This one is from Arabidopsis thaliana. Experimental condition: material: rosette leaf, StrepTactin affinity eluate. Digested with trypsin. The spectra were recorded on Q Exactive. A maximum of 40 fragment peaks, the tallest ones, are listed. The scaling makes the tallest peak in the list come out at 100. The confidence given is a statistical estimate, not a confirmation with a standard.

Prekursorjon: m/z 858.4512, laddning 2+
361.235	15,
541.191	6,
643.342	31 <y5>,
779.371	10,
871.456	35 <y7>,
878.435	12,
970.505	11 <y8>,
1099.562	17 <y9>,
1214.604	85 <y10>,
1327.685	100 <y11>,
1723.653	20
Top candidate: AFGIIDEVIDERPLE - 0.90
PTMs: none
Molecular formula: C77H122N18O26
Monoisotopic mass: 1714.8778 Da
Precursor mass error: +5.9 ppm
Explained intensity: 82%
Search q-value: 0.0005
Observed mass: 1714.888 Da